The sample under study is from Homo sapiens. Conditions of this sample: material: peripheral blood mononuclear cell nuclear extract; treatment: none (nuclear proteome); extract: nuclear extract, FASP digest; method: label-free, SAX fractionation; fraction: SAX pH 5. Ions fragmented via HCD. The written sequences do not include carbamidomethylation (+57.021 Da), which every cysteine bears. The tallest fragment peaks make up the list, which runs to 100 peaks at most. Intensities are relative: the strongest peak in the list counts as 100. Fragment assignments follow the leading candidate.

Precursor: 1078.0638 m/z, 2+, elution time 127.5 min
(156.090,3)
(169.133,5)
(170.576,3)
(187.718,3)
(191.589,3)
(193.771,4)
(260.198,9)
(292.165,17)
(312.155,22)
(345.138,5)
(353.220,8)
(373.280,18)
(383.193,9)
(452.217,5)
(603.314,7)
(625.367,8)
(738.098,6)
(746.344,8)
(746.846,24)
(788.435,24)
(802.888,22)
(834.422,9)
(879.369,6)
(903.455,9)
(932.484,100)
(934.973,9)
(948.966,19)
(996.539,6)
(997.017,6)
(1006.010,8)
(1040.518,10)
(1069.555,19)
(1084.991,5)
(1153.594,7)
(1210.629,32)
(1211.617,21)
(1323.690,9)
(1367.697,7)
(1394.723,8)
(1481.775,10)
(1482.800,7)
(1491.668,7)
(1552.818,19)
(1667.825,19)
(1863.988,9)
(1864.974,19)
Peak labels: y2+ = 260.198 | y3+ = 373.280 | y5+ = 625.367 | y6+ = 788.435 | y7+ = 903.455 | y8+ = 1040.518 | y9+ = 1153.594 | y10+ = 1210.629 | y11+ = 1323.690 | y12+ = 1394.723 | y13+ = 1481.775 | y14+ = 1552.818 | y17+ = 1863.988 | y17++ = 932.484 | y18++ = 996.539 | b2+ = 292.165 | b5+ = 603.314 | b13+ = 1367.697 | b15+ = 1667.825 | b15++ = 834.422 | precursor-NH3++ = 1069.555 | int(PVD) = 312.155 | int(DASA) = 345.138 | int(PVDA) = 383.193
What it could be:
#1 YKPVDASALGLHDYHDIIK (0.99)
Formula: C99H151N25O29
Calculated monoisotopic mass: 2154.1110 Da
Matched intensity: 66%
Backbone bonds with an ion: 15 of 18
Precursor neutral mass: 2154.113 Da